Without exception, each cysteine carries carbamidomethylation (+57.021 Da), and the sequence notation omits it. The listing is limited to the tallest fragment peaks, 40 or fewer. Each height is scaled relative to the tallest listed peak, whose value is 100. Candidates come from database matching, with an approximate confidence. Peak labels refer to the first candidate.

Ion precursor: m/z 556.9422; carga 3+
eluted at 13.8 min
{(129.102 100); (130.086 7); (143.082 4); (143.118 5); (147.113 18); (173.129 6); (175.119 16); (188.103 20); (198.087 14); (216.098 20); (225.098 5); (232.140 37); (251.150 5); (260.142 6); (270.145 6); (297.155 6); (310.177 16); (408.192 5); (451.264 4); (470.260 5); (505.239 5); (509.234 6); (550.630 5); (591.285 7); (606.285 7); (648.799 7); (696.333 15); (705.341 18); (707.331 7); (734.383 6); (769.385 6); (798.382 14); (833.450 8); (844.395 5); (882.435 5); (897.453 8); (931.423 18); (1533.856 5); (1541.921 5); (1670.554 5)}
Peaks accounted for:
mz,ion
175.12,y1
232.14,y2
260.14,b2
505.24,y5
591.29,y11 2+
606.29,y6
648.80,y12 2+
696.33,y13-H2O 2+
705.34,y13 2+
707.33,y7
769.39,y14 2+
844.40,y8
931.42,y9
Possible identities:
- MKIDLHSHTTASDGR	0.99
Modified residues: none
Formula: C68H113N23O24S
Matched intensity: 33%
Source protein: Polymerase/histidinol phosphatase N-terminal domain-containing protein (VSAL_I1155, B6EJA8)
Neutral mass: 1667.805 Da
Order not fixed by the main ion series: L5-H6, A11-D13

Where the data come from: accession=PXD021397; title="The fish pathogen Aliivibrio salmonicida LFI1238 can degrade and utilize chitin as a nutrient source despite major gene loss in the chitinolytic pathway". Sample species: Aliivibrio salmonicida LFI1238. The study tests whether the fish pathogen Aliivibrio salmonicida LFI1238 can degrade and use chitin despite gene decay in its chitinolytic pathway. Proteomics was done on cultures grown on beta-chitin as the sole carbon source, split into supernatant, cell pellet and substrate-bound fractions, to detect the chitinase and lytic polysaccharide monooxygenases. Peptides were produced with trypsin as the protease. Precursors were fragmented using HCD; instrument: Q Exactive.